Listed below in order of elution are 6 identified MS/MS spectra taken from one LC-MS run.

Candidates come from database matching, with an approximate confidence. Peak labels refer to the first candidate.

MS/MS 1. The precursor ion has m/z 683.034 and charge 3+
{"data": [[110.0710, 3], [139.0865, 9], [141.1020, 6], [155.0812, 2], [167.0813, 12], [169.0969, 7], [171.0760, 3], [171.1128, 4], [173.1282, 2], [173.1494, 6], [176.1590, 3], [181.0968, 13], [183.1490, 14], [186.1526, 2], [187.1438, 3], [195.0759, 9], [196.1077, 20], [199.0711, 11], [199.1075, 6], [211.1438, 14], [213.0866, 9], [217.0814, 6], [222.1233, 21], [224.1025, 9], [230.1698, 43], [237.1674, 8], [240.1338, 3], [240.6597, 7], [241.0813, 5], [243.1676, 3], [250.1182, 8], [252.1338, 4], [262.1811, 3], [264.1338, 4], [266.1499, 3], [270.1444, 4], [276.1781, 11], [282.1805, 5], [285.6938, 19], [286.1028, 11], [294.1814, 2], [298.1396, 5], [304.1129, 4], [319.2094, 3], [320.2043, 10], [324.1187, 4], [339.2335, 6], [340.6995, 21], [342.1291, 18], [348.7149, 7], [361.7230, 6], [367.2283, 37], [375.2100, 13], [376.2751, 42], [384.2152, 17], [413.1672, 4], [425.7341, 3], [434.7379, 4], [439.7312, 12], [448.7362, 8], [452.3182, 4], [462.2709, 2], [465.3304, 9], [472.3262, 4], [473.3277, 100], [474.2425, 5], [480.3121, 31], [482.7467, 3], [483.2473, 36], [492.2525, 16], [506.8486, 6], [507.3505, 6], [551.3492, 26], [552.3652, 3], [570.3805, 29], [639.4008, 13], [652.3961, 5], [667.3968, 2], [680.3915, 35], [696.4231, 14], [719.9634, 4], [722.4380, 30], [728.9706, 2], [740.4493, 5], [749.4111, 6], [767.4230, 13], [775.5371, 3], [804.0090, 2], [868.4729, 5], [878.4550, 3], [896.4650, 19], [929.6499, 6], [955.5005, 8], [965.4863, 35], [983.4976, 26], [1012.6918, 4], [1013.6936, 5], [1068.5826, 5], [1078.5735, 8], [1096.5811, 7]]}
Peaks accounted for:
y1+ +K[TMT6plex]	376.2751
y2+ +P	473.3277
y2++	237.1674
y3+ +P	570.3805
y3++	285.6938
b1+ +[TMT6plex]-H	367.2283
b2+ +L	480.3121
b2++	240.6597
b3+ +A	551.3492
b3++	276.1781
b4+ +E	680.3915
b4++	340.6995
b5+ +S	767.4230
b5++	384.2152
b6+ +E	896.4650
b6++	448.7362
b7+ +S	983.4976
b7++	492.2525
b8+ +L	1096.5811
y4-H3PO4+	639.4008
y4-H3PO4++	320.2043
y5-H3PO4+	740.4493
b5-H2O+	749.4111
b5-H2O++	375.2100
b6-H2O+	878.4550
b6-H2O++	439.7312
b7-H2O+	965.4863
b7-H2O++	483.2473
b8-H2O+	1078.5735
a1+	339.2335
a2+	452.3182
a4+	652.3961
a6+	868.4729
a7+	955.5005
a8+	1068.5826
internal-ES-H2O	199.0711
internal-ES	217.0814
internal-SES-H2O	286.1028
internal-SES	304.1129
immonium H	110.0710
intact tag	230.1698
Top candidate: [TMT6plex]-HLAESESLLTS[Phospho]PPK[TMT6plex]
Estimated confidence: firm, 98%
PTMs: a TMT 6/10/11-plex tag on the N-terminus, phosphorylation on S11 and a TMT 6/10/11-plex tag on K14 | Species: Homo sapiens | Order taken from the database: L9-S11

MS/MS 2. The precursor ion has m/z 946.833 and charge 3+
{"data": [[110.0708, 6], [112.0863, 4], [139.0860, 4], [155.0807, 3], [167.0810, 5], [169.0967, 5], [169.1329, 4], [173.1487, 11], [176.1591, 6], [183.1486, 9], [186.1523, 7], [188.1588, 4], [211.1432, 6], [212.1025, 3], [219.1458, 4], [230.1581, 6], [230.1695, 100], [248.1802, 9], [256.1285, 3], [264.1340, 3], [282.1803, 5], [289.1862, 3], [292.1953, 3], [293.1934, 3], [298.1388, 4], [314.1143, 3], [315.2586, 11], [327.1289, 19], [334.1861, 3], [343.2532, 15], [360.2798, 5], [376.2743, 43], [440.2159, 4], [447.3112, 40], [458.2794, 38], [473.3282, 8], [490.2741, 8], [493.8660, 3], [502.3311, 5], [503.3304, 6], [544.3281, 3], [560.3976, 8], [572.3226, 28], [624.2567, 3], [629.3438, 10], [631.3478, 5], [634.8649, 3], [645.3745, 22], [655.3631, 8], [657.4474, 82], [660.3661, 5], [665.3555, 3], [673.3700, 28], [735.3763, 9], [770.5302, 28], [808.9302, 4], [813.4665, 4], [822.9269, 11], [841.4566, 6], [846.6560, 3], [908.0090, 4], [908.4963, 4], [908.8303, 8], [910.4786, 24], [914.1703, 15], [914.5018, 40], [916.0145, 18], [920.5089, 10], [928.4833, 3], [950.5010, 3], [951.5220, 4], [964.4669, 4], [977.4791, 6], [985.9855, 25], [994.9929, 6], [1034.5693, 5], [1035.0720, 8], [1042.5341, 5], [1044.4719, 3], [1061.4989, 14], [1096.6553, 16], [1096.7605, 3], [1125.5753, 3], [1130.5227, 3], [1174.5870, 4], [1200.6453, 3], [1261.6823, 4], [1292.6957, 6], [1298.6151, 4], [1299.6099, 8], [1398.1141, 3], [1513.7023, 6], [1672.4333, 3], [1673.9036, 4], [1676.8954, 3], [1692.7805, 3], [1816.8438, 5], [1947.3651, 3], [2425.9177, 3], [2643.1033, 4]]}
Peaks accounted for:
y1+ +K[TMT6plex]	376.2743
y2+ +A	447.3112
y3+ +I	560.3976
y4+ +P	657.4474
y5+ +I	770.5302
y8+ +PND	1096.6553
y15++	916.0145
b1+ +[TMT6plex]-L	343.2532
b2+ +D	458.2794
b3+ +N	572.3226
b4+ +T	673.3700
b6+ +PA	841.4566
y18-H3PO4++	1034.5693
y19-NH3++	1125.5753
b4-H2O+	655.3631
b7-H3PO4+	910.4786
b14-H3PO4++	822.9269
b16-H3PO4++	928.4833
b17-H3PO4++	985.9855
b18-H3PO4++	1042.5341
a1+	315.2586
a3+	544.3281
a4+	645.3745
a6+	813.4665
p-H3PO4+++	914.1703
internal-PA	169.0967
internal-IP-CO	183.1486
internal-IP	211.1432
internal-PN	212.1025
internal-SPA	256.1285
internal-PIA	282.1803
internal-PAE	298.1388
internal-PND	327.1289
internal-PNDI	440.2159
internal-PAEPND	624.2567
immonium R-NH3	112.0863
intact tag	230.1695
p-H3PO4+++ M+1	914.5018
y18-H3PO4++ M+1	1035.0720
Top candidate: [TMT6plex]-LDNTPAS[Phospho]PPRSPAEPNDIPIAK[TMT6plex]
Estimated confidence: good, 95%
PTMs: a TMT 6/10/11-plex tag on the N-terminus, phosphorylation on S7 and a TMT 6/10/11-plex tag on K22 | Species: Homo sapiens | Order taken from the database: P5-A6, P8-E14, P15-D17

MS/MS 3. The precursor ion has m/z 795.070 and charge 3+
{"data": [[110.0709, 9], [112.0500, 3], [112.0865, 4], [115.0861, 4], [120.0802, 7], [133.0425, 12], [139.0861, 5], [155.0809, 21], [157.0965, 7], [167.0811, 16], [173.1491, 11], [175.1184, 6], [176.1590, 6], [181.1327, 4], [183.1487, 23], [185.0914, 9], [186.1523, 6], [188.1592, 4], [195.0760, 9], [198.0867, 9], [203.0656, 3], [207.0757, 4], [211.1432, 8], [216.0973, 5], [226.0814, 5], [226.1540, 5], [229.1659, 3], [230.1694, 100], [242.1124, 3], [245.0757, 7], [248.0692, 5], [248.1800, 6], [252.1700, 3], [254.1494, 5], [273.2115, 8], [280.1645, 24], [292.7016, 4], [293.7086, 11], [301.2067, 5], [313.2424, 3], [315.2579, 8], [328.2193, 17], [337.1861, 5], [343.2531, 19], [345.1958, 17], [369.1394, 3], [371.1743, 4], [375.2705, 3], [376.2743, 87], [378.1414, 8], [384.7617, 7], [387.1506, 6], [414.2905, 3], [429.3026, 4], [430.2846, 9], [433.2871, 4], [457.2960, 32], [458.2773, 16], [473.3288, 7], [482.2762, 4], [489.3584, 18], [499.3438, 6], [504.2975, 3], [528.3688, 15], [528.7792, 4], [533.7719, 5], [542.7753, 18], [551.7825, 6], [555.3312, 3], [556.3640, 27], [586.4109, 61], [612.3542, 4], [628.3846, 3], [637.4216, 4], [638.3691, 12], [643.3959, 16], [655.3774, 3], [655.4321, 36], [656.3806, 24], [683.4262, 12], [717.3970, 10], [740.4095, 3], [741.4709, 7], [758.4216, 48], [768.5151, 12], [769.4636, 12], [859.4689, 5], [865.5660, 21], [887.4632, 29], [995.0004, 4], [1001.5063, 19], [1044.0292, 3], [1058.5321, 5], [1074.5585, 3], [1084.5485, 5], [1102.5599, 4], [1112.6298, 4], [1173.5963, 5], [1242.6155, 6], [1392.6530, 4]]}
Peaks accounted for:
y1+ +K[TMT6plex]	376.2743
y2+ +I	489.3584
y3+ +P	586.4109
y3++	293.7086
y6++ +PLS[Phospho]	482.2762
b1+ +[TMT6plex]-L	343.2531
b2+ +N	457.2960
b3+ +V	556.3640
b4+ +S	643.3959
b5+ +D	758.4216
b6+ +E	887.4632
b7+ +N	1001.5063
b8+ +T	1102.5599
b9+ +A	1173.5963
y4-H3PO4+	655.4321
y4-H3PO4++	328.2193
y5-H3PO4+	768.5151
y5-H3PO4++	384.7617
y6-H3PO4+	865.5660
y6-H3PO4++	433.2871
y8-H3PO4+	1112.6298
b5-H2O+	740.4095
b8-H2O+	1084.5485
b10-H2O+	1242.6155
a1+	315.2579
a2+	429.3026
a3+	528.3688
a6+	859.4689
a8+	1074.5585
internal-PL-CO	183.1487
internal-NT-H2O	198.0867
internal-SD	203.0656
internal-PL	211.1432
internal-NT	216.0973
internal-DE	245.0757
internal-SC[Carbamidomethyl]	248.0692
internal-C[Carbamidomethyl]PL	371.1743
internal-PLS[Phospho]	378.1414
immonium C(cam)	133.0425
intact tag	230.1694
Top candidate: [TMT6plex]-LNVSDENTASC[Carbamidomethyl]PLS[Phospho]PIK[TMT6plex]
Estimated confidence: firm, 99%
PTMs: a TMT 6/10/11-plex tag on the N-terminus, carbamidomethylation on C11, phosphorylation on S14 and a TMT 6/10/11-plex tag on K17 | Species: Homo sapiens | Order taken from the database: S10-C11, P12-S14

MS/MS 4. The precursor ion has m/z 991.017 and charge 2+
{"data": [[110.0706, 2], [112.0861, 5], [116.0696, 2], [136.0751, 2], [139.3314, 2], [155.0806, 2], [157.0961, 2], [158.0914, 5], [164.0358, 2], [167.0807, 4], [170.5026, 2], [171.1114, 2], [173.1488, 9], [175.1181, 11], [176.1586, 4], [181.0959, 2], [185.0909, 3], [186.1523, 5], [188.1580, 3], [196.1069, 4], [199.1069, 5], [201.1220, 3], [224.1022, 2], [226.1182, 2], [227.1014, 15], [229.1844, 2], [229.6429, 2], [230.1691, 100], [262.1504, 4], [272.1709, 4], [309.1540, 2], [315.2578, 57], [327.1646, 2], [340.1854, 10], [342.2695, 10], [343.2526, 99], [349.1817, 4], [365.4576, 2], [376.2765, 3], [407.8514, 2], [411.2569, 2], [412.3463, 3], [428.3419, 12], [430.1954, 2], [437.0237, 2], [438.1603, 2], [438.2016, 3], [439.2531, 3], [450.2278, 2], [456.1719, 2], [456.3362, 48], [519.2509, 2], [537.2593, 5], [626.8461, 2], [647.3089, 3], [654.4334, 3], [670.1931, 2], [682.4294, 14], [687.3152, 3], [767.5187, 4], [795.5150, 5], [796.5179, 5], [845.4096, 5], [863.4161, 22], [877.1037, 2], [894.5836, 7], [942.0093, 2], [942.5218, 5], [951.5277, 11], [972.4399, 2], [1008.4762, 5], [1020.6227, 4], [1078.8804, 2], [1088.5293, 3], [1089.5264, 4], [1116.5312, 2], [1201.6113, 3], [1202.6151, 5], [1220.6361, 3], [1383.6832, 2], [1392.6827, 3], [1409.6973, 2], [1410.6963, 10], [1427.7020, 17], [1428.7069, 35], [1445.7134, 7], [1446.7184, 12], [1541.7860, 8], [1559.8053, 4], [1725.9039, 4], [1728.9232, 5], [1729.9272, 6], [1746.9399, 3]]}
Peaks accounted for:
y1+ +R	175.1181
y2+ +S	262.1504
y3+ +S	349.1817
y4+ +T	450.2278
y5+ +S	537.2593
y8+ +PTQ	863.4161
b1+ +[TMT6plex]-I	343.2526
b2+ +I	456.3362
b4+ +PE	682.4294
b5+ +L	795.5150
b6+ +V	894.5836
y1-NH3+	158.0914
y5-H2O+	519.2509
y6-H2O+	647.3089
y8-H2O+	845.4096
y11-H3PO4+	1088.5293
y12-H3PO4+	1201.6113
y14-H3PO4+	1427.7020
b8-H3PO4+	1020.6227
a1+	315.2578
a2+	428.3419
a4+	654.4334
a5+	767.5187
internal-VG	157.0961
internal-PT-CO	171.1114
internal-PT-H2O	181.0959
internal-PT	199.1069
internal-PE	227.1014
internal-PTQ-H2O	309.1540
internal-PTQ	327.1646
internal-IPE	340.1854
internal-PELV	439.2531
immonium R-NH3	112.0861
intact tag	230.1691
y11-H3PO4+ M+1	1089.5264
y12-H3PO4+ M+1	1202.6151
Top candidate: [TMT6plex]-IIPELVGS[Phospho]PTQSTSSR
Estimated confidence: firm, 99%
PTMs: a TMT 6/10/11-plex tag on the N-terminus and phosphorylation on S8 | Species: Homo sapiens | Order taken from the database: P3-E4, G7-S8, P9-Q11

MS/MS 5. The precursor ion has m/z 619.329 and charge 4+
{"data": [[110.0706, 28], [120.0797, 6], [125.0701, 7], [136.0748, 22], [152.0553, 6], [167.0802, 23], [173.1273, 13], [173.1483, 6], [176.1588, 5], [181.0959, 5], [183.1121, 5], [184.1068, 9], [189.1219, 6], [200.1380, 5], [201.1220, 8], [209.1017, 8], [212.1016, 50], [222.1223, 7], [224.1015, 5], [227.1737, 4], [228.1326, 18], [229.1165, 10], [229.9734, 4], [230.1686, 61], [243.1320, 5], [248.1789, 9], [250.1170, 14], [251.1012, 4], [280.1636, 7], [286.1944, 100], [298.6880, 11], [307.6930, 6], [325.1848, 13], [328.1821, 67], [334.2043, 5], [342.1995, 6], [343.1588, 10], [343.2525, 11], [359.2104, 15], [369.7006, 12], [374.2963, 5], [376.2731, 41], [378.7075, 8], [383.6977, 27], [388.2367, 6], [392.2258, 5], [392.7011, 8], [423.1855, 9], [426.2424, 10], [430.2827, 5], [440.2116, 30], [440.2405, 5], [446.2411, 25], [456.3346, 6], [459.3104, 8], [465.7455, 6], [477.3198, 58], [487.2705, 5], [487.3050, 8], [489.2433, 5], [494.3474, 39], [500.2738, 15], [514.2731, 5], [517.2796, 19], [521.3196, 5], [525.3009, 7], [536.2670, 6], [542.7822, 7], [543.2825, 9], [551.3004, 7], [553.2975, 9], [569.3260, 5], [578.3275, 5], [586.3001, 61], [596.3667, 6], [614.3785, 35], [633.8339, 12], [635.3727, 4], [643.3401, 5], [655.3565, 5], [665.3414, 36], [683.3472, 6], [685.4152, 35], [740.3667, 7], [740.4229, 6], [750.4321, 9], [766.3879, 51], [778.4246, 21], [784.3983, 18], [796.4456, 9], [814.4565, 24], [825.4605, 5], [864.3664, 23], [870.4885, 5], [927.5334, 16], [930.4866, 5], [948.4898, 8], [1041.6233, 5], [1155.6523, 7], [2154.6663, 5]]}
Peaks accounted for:
y1+ +K[TMT6plex]	376.2731
y2+ +T	477.3198
y3+ +H	614.3785
y3++	307.6930
y4+ +A	685.4152
y5+ +E	814.4565
y6+ +L	927.5334
y8+ +DL	1155.6523
y8++	578.3275
y11++ +PNL	740.4229
b1+ +[TMT6plex]-E	359.2104
b2+ +S	446.2411
b3+ +A	517.2796
y2-H2O+	459.3104
y3-H2O+	596.3667
y3-H2O++	298.6880
y4-H2O++	334.2043
y5-H2O+	796.4456
y8-H2O++	569.3260
b4-H3PO4+	586.3001
b5-H3PO4+	683.3472
b6-H3PO4+	784.3983
b6-H2O+	864.3664
internal-IPN	325.1848
internal-LDL	342.1995
internal-NLD	343.1588
internal-PNLD	440.2116
internal-PNLDL	553.2975
immonium H	110.0706
intact tag	230.1686
Top candidate: [TMT6plex]-ESAS[Phospho]PTIPNLDLLEAHTK[TMT6plex]
Estimated confidence: firm, 99%
PTMs: a TMT 6/10/11-plex tag on the N-terminus, phosphorylation on S4 and a TMT 6/10/11-plex tag on K18 | Species: Homo sapiens | Order taken from the database: S4-I7, P8-L10, D11-L12

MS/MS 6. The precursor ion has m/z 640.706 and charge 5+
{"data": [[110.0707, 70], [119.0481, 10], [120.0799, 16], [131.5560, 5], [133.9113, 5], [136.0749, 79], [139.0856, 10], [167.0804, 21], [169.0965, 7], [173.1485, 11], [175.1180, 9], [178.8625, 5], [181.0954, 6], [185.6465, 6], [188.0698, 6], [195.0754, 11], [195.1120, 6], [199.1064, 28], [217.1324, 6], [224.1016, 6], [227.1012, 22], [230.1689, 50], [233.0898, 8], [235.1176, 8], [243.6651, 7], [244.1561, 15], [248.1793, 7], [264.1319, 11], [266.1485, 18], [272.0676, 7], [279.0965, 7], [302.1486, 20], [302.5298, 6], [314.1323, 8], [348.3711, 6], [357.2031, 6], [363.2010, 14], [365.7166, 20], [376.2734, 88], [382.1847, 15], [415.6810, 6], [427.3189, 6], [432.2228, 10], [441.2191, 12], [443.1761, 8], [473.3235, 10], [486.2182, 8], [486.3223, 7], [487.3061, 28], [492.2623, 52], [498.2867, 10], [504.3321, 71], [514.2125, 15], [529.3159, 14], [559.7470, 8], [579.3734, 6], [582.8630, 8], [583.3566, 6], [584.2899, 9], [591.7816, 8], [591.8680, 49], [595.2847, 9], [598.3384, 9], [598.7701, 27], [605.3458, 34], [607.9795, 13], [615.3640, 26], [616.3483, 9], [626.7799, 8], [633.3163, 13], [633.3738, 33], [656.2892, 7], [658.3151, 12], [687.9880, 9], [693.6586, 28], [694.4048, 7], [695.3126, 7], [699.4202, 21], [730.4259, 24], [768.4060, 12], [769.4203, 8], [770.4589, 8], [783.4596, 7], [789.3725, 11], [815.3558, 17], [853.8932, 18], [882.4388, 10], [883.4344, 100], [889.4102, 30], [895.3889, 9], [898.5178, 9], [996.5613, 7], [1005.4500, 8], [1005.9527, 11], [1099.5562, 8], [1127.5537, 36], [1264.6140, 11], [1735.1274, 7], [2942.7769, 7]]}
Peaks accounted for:
y1+ +K[TMT6plex]	376.2734
y2+ +Q	504.3321
y3+ +E	633.3738
y4+ +P	730.4259
y4++	365.7166
y6+ +PA	898.5178
y7++ +P	498.2867
b2+ +[TMT6plex]-FD	492.2623
b3+ +I	605.3458
b4+ +Y	768.4060
b5+ +D	883.4344
b7+ +PF	1127.5537
b8+ +H	1264.6140
b11++ +PTD	789.3725
b12++ +E	853.8932
b13++ +A	889.4102
y2-H2O+	486.3223
y2-NH3+	487.3061
y2-NH3++	244.1561
y3-H2O+	615.3640
y3-NH3+	616.3483
y4-NH3++	357.2031
b15-H3PO4++	1005.4500
a7+	1099.5562
internal-PA	169.0965
internal-PT-H2O	181.0954
internal-PP	195.1120
internal-PT	199.1064
internal-PE	227.1012
internal-HP	235.1176
internal-PPA	266.1485
internal-YD	279.0965
internal-PTD	314.1323
internal-PPPA	363.2010
internal-PFH	382.1847
internal-PTDE	443.1761
internal-PTDEA	514.2125
internal-PFHPTD	695.3126
immonium H	110.0707
immonium F	120.0799
immonium Y	136.0749
intact tag	230.1689
b15-H3PO4++ M+1	1005.9527
Top candidate: [TMT6plex]-FDIYDPFHPTDEAYS[Phospho]PPPAPEQK[TMT6plex]
Estimated confidence: good, 95%
PTMs: a TMT 6/10/11-plex tag on the N-terminus, phosphorylation on S15 and a TMT 6/10/11-plex tag on K23 | Species: Homo sapiens | Order taken from the database: F1-D2, P6-F7, P9-D11, Y14-P16, P18-A19

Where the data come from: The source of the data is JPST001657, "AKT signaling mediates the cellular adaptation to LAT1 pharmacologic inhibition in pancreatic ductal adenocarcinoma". Source organism: Homo sapiens. The study asks how pancreatic cancer cells adapt to pharmacologic inhibition of the amino acid transporter LAT1. MIA PaCa-2 cells were treated with the LAT1 inhibitor JPH203, and a second experiment combined it with the AKT inhibitor MK-2206. Each experiment is one TMT-multiplexed set: the phosphoproteomics set was enriched by IMAC and run as several fractions, and the combination set was run as two runs. Proteins were digested with trypsin. Source instrument: Q Exactive.